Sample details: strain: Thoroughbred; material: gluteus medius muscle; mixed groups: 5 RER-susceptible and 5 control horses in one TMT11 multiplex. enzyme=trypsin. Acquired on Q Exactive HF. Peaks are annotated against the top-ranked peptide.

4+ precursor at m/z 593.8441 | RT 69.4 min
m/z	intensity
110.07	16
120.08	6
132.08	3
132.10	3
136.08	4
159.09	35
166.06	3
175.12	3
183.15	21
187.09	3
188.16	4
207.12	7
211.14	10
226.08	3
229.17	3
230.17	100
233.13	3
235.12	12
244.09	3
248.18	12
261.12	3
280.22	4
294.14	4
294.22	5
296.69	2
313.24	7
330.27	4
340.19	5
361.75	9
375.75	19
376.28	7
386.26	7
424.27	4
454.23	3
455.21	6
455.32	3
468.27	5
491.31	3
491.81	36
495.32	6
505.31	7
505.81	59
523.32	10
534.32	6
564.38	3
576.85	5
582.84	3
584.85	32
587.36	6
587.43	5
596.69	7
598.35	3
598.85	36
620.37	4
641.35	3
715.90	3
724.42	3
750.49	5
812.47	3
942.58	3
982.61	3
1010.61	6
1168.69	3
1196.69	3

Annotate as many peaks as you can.
110.07 (H immonium), 132.10 (y1), 136.08 (Y immonium), 159.09 (W immonium), 230.17 (tag ion), 294.22 (b1(2+)), 340.19 (int. PIE), 375.75 (b2(2+)), 424.27 (b3(2+)), 454.23 (int. PIEN), 505.81 (b4(2+)), 587.43 (b1), 596.69 (b8(3+)), 598.85 (b5(2+)), 715.90 (b7(2+)), 750.49 (b2), 942.58 (y6), 982.61 (a4), 1010.61 (b4), 1168.69 (a5), 1196.69 (b5)

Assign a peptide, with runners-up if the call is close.
- (+229.16)-K(+229.16)YPYWPHK(+229.16)PIENL, 0.98

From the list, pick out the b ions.
b1, b2, b3, b4, b5, b7 and b8.

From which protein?
ATP synthase peripheral stalk subunit d (ATP5PD, A0A9L0TAI0), residues 187 to 199.

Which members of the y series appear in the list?
y1 and y6.

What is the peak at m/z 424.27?
The peak at m/z 424.27 comes from b3(2+), that is, the first 3 residues (KYP), charge 2+.